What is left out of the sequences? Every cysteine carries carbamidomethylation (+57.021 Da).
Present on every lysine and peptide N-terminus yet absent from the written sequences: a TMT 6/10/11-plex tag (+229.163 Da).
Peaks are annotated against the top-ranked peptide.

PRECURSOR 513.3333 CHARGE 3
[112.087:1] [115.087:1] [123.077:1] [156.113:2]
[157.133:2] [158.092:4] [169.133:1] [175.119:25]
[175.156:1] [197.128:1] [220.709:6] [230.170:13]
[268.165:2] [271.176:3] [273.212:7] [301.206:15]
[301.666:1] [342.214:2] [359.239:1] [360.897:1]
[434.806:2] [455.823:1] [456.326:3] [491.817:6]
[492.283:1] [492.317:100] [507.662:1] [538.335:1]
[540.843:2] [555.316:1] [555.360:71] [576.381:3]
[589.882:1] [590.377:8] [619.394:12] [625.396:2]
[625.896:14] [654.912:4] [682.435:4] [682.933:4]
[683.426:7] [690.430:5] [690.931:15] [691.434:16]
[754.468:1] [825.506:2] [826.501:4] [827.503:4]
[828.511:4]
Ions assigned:
175.119 → y1+
359.239 → y3+
555.360 → y5+
619.394 → y9++
301.206 → b1+
434.806 → b4++
492.317 → b5++
540.843 → b6++
590.377 → b7++
625.896 → b8++
682.435 → b9++
158.092 → y1-NH3+
271.176 → y2-NH3+
342.214 → y3-NH3+
538.335 → y5-NH3+
273.212 → a1+
169.133 → int. PV-CO
197.128 → int. PV
268.165 → int. PVA
683.426 → int. PLKD
112.087 → imm R-NH3
230.170 → intact tag
682.933 → b9++ 13C
Possible sequences:
1. APLKDPVALR, probability 99%
PTMs: only the fixed ones
Mass error: +1.5 ppm
Explained intensity: 77%
Bonds covered: 7 of 9
Protein match: Ferrous iron transport protein A (DQK91_19655, A0A6P1ZES1)

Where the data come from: Organism(s): Oceanidesulfovibrio marinus. Sample conditions: run type: fraction series; strain: CS1; material: cells. Proteolysis: trypsin. The peptide ions were fragmented by HCD; the mass spectrometer was Q Exactive Plus.